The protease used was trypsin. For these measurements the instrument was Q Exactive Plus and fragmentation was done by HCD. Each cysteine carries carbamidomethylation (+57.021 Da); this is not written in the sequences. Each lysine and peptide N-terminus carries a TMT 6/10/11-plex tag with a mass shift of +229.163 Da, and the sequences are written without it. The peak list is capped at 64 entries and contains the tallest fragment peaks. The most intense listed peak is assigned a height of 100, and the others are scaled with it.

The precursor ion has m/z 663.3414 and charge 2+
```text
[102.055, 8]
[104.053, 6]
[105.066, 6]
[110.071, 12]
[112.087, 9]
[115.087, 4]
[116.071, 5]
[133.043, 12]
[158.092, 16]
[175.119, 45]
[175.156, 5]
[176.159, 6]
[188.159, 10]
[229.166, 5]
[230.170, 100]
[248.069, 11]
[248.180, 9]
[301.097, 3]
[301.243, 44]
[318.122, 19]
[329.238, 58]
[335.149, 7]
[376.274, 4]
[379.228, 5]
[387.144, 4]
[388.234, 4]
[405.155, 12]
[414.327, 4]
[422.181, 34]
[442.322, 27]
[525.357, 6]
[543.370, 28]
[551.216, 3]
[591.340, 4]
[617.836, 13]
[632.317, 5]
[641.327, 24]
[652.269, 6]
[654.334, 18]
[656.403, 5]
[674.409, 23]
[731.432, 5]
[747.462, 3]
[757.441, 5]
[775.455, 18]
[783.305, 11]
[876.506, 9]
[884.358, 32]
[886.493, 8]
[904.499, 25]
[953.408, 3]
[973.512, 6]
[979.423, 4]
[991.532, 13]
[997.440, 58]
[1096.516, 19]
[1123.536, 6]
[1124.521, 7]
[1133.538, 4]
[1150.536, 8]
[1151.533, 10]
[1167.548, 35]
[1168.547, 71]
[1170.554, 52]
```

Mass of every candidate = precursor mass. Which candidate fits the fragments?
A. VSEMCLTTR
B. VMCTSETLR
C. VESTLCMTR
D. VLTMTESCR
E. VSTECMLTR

Candidate D.

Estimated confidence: very strong
Fragment assignments:
230.170	intact tag
329.238	b1
997.440	y8
175.119	y1
301.243	a1
422.181	y3
884.358	y7
543.370	b3
442.322	b2
904.499	b6
674.409	b4
318.122	y2-NH3
775.455	b5
654.334	precursor-H2O(2+)
158.092	y1-NH3
991.532	b7
405.155	y3-NH3
133.043	immonium C(cam)
783.305	y6
248.069	SC internal
112.087	immonium R-NH3
876.506	a6
102.055	immonium E
886.493	b6-H2O
335.149	y2
973.512	b7-H2O
525.357	b3-H2O
652.269	y5
104.053	immonium M
757.441	b5-H2O
656.403	b4-H2O
979.423	y8-H2O
414.327	a2
747.462	a5